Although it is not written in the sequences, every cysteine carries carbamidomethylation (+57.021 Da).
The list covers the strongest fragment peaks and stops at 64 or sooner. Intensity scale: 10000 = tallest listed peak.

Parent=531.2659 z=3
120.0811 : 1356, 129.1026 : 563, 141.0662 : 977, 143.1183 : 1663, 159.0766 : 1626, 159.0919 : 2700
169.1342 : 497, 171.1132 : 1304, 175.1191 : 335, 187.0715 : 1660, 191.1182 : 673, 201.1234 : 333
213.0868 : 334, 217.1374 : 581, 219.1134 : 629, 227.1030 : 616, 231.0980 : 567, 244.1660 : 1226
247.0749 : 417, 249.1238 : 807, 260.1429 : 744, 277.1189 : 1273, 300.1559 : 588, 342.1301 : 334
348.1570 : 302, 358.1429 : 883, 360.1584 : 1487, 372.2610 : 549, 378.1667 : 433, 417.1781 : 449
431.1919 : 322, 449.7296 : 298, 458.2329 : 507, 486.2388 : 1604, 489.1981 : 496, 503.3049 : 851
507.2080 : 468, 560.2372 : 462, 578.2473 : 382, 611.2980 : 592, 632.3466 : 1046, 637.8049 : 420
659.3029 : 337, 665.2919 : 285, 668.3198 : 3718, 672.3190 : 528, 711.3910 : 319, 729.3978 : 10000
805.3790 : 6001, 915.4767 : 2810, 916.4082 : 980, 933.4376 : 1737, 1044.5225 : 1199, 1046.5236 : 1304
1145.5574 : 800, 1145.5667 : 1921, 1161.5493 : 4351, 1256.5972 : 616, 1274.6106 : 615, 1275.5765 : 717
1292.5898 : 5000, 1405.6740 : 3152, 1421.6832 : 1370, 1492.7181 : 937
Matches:
- VAFETEWPEMKPK - very high
PTMs: none; Monoisotopic mass: 1590.7752 Da; Precursor mass error: +0.4 ppm; Share of listed intensity explained: 46%; Cleavages seen: 11 of 12; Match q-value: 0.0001; From protein: glutathione transferase (LOC113497263, A0A7E5VWQ0); Protein positions: 34-46; Protein's organism: Trichoplusia ni; Stretches of unproven order: P12-K13
Annotated peaks: 729.3978 is y6, 915.4767 is y7, 159.0919 is Imm-W, 1145.5667 is y9, 143.1183 is a2, 486.2388 is internal PEMK, 360.1584 is internal FET-H2O, 1421.6832 is y11, 120.0811 is Imm-F, 171.1132 is b2, 244.1660 is y2, 1044.5225 is y8, 632.3466 is y5, 1492.7181 is y12, 358.1429 is internal PEM, 503.3049 is y4, 1256.5972 is y10-H2O, 1274.6106 is y10, 129.1026 is y1-H2O, 372.2610 is y3, 507.2080 is internal FETE, 417.1781 is internal TEW, 378.1667 is internal FET, 637.8049 is y10++, 659.3029 is b6-H2O, 711.3910 is y6-H2O, 348.1570 is internal AFE, 449.7296 is y7-NH3++

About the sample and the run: Organisms in this study: Spodoptera frugiperda and Trichoplusia ni. The sample: strain: High Five; material: cells; extract: tryptic peptides, high pH reversed-phase prefractionated; method: MaxQuant Andromeda peak list, HCD FTMS. Digestion protease: trypsin. These are deconvoluted peaks, so an ion of higher charge, the precursor included, can appear at its 1+ m/z.